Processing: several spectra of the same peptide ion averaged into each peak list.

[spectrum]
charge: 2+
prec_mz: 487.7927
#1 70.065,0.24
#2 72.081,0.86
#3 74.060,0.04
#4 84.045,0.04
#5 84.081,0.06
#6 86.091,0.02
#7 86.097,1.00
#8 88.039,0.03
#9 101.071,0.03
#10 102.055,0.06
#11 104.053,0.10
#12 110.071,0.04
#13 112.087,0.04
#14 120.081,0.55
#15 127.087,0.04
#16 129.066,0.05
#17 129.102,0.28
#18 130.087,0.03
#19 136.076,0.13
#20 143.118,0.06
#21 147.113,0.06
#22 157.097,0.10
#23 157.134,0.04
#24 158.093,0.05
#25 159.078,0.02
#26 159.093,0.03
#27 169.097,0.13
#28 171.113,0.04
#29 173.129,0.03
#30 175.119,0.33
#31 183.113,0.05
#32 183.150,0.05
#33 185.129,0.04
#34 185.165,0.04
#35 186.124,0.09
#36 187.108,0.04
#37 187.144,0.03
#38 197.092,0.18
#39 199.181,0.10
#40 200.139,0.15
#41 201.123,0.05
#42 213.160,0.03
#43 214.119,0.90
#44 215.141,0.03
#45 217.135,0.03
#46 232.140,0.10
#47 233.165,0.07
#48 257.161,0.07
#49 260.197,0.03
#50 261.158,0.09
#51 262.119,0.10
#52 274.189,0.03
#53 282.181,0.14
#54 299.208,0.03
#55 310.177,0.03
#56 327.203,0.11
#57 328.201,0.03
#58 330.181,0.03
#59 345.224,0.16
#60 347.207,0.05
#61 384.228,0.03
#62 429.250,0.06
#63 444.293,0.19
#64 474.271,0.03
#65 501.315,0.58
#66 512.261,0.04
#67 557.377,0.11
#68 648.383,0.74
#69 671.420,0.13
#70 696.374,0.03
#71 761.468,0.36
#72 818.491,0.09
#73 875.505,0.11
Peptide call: VNIFGGIVR
Assignment confidence: 99%
Modifications: none; Molecular formula: C45H75N13O11; From protein: Succinate--CoA ligase [ADP-forming] subunit beta (sucC, P0A836); Species: Escherichia coli
Fragment ions:
- Imm-V, 72.081
- Imm-L/I, 86.097
- Imm-R-NH3, 112.087
- Imm-F, 120.081
- int. GI-CO, 143.118
- y1-NH3, 158.093
- int. GI, 171.113
- y1, 175.119
- int. IV-CO, 185.165
- a2, 186.124
- b2-NH3, 197.092
- int. IV, 213.160
- b2, 214.119
- int. IF-CO, 233.165
- y2-NH3, 257.161
- int. IF, 261.158
- int. FGG, 262.119
- y2, 274.189
- a3, 299.208
- b3-NH3, 310.177
- b3, 327.203
- b3 M+1, 328.201
- y4, 444.293
- b4, 474.271
- y5, 501.315
- y6, 648.383
- y7, 761.468
- y8, 875.505

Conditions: Organism(s): Escherichia coli. Spectra were acquired by HCD fragmentation.